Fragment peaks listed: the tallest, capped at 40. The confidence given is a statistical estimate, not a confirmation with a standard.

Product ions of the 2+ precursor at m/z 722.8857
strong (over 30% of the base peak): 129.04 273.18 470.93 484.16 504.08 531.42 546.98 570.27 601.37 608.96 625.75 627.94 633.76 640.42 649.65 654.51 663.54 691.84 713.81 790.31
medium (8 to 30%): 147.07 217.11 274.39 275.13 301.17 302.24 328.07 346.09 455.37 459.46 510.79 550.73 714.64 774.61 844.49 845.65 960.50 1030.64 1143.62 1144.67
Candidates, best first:
  DTEASLKVPDNKK [confident, 99%]
Modifications: none; Molecular formula: C61H105N17O23; Theoretical neutral mass: 1443.7569 Da; Mass error: -0.1 ppm; Explained intensity: 23%; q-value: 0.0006; Species: Fusarium oxysporum
Peak annotations:
129.04: y1-H2O
147.07: y1
217.11: b2
275.13: y2
328.07: b3-H2O
346.09: b3
504.08: b5 or y4
550.73: y10²⁺
601.37: y5
713.81: precursor-H2O²⁺
844.49: b8
845.65: b8 iso1

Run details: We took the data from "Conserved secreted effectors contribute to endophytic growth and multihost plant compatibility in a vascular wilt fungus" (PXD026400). The biological source of the sample is Fusarium oxysporum f. sp. lycopersici 4287. The study looks for fungal effectors (Early Root Compatibility effectors) that Fusarium oxysporum secretes during early growth on host and non-host plant roots. Secreted proteins were profiled by LC-MS/MS from apoplastic fluid of infected tomato roots or from fungal culture filtrate. Only one run, likely a culture filtrate sample, is included here. The sample: strain: 4287; extract: secreted proteins, 3 kDa cutoff concentrate, in-gel trypsin digest. Protein digestion was performed with trypsin. Acquisition was done on LTQ Orbitrap Elite. Fragment tolerance: 0.5 m/z.